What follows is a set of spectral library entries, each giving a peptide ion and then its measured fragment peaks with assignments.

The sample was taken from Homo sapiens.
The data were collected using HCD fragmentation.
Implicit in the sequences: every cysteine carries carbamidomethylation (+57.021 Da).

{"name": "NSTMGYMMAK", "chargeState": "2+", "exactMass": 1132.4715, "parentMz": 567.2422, "data": [[110.072, 8], [115.050, 11], [120.081, 26], [129.066, 11], [129.102, 64, "y1-H2O"], [130.086, 28, "y1-NH3"], [136.076, 39, "imm Y"], [147.113, 31, "y1"], [157.061, 38], [157.097, 10], [171.077, 8], [174.087, 41, "a2"], [175.119, 8], [185.056, 11, "b2-NH3"], [199.108, 23], [202.082, 49, "b2"], [206.056, 12], [218.150, 42, "y2"], [223.082, 11], [227.103, 8], [240.098, 11], [240.134, 7], [267.110, 11], [268.091, 7], [285.119, 45, "b3-H2O"], [342.128, 8], [349.191, 35, "y3"], [352.133, 35, "MGY internal"], [373.209, 7], [381.213, 7], [480.231, 34, "y4"], [580.766, 8], [619.305, 9], [643.295, 23, "y5"], [685.250, 7], [700.314, 100, "y6"], [702.315, 24], [831.356, 47, "y7"], [932.408, 27, "y8"], [1029.403, 7]]}
Assignment confidence: secure, 99%

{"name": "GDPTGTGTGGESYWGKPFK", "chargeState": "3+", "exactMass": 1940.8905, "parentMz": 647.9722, "data": [[120.082, 22, "imm F"], [127.051, 49], [129.103, 63, "y1-H2O"], [130.066, 10], [130.087, 26, "y1-NH3"], [136.076, 61, "imm Y"], [147.113, 27, "y1"], [159.079, 7, "TG internal"], [159.092, 47, "imm W"], [171.114, 39, "PT-CO internal"], [173.056, 9, "b2"], [175.120, 7], [186.124, 9, "GK internal"], [187.072, 7, "GE internal"], [199.108, 23, "PT internal"], [217.134, 9, "PF-CO internal"], [223.109, 12, "SY-CO internal"], [244.167, 11], [245.130, 19, "PF internal"], [251.103, 9, "SY internal"], [263.141, 7], [294.183, 11, "y2"], [327.134, 9], [372.206, 10, "WGK internal"], [391.236, 100, "y3"], [485.207, 7], [497.237, 9], [515.249, 7, "PTGTGT internal"], [576.355, 49, "y5"], [629.288, 11], [762.434, 70, "y6"], [810.356, 8], [827.361, 10], [925.503, 11, "y7"], [1012.538, 21, "y8"], [1034.931, 6], [1198.612, 7, "y10"], [1255.619, 19, "y11"], [1643.589, 7], [1877.118, 7]]}
Assignment confidence: secure, 99%